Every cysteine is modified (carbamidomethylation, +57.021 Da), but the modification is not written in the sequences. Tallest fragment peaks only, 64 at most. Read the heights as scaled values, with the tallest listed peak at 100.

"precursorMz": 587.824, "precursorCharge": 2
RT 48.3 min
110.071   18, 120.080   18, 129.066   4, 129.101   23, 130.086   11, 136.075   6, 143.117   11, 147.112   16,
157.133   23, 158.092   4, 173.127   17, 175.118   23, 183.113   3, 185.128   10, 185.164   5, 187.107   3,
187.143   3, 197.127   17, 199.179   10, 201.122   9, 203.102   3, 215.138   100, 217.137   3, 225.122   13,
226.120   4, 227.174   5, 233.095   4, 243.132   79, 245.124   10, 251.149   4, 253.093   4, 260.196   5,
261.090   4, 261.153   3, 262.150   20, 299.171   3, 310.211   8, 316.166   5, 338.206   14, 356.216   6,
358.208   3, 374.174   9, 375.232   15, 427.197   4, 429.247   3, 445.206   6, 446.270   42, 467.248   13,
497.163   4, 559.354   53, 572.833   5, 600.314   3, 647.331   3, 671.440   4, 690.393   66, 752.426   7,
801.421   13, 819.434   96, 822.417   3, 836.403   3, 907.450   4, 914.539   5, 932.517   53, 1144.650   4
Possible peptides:
1. ELIEMLAISR | secure, 99%
Formula: C51H91N13O16S; Calculated mass: 1173.6427 Da; Cleavages seen: 8 of 9; From protein: Mediator of RNA polymerase II transcription subunit 4 (MED4, Q9NPJ6); Protein positions: 43-52; Taxon: Homo sapiens; Order not fixed by the main ion series: E1-L2
Fragment assignments: 215.138 = a2; 819.434 = y7; 243.132 = b2; 690.393 = y6; 932.517 = y8; 559.354 = y5; 446.270 = y4; 157.133 = int(LA-CO); 175.118 = y1; 262.150 = y2; 173.127 = int(IS-CO); 375.232 = y3; 338.206 = b3-H2O; 801.421 = y7-H2O; 225.122 = b2-H2O; 467.248 = b4-H2O; 199.179 = int(LI-CO); 245.124 = y2-NH3; 185.128 = int(LA); 201.122 = int(IS); 374.174 = int(IEM); 356.216 = b3; 445.206 = int(EMLA); 227.174 = int(LI); 316.166 = int(MLA); 233.095 = int(EM-CO); 261.090 = int(EM); 158.092 = y1-NH3; 358.208 = y3-NH3; 429.247 = y4-NH3; 183.113 = int(IS-H2O)

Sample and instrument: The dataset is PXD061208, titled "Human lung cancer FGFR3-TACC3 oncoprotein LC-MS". Sample origin: Homo sapiens. The study looks for interaction partners that may mediate oncogenesis driven by the FGFR3-TACC3 fusion in lung cancer. FLAG immunoprecipitates from A549 cells expressing FGFR3 or one of two FGFR3-TACC3 fusion variants (FTS, FTL) were analysed by label-free quantitative proteomics. Sample details: strain: A549; material: cell lysate immunoprecipitate; extract: anti-FLAG immunoprecipitation. Cleaved with trypsin. Instrument used: Orbitrap Exploris 480. Fragmentation used: HCD.